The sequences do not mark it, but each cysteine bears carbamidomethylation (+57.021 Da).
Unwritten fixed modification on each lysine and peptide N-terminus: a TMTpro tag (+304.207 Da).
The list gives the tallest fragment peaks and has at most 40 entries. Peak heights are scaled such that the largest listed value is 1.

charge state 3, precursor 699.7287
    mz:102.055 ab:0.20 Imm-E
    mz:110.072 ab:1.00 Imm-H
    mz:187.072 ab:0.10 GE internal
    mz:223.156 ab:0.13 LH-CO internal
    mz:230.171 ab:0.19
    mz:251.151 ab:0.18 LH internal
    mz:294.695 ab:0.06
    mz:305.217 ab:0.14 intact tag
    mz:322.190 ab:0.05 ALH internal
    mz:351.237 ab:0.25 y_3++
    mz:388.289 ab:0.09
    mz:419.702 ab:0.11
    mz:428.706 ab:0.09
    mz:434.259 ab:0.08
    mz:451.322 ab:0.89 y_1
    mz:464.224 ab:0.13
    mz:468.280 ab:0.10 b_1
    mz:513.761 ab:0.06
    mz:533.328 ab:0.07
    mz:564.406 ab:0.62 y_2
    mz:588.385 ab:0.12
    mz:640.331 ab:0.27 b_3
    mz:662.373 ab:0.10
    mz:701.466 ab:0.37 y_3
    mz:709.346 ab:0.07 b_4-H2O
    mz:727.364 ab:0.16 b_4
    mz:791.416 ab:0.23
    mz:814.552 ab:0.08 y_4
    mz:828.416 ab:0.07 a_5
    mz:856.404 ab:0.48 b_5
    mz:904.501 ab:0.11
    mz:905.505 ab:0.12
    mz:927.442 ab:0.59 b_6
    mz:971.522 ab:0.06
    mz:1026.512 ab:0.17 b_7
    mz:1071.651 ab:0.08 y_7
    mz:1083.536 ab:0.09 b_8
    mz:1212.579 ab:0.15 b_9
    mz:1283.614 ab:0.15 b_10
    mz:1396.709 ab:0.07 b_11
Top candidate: YGDSEAVGEALHLK
Probability: 90%
Other possibilities: none found
Mods: only the fixed ones | Molecular formula: C81[13C]14H151N19[15N]4O29 | Theoretical neutral mass: 2096.1399 Da | Matched intensity: 80% | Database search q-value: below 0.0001 | Source protein: SURP and G-patch domain-containing protein 2 (Sugp2, Q8CH09) | Taxon: Mus musculus | Stretches of unproven order: G2-D3

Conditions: The sample was sourced from Mus musculus. Sample conditions: material: medial prefrontal cortex. Digestion of the proteins employed trypsin. Measurements were performed with Orbitrap Fusion Lumos as the instrument.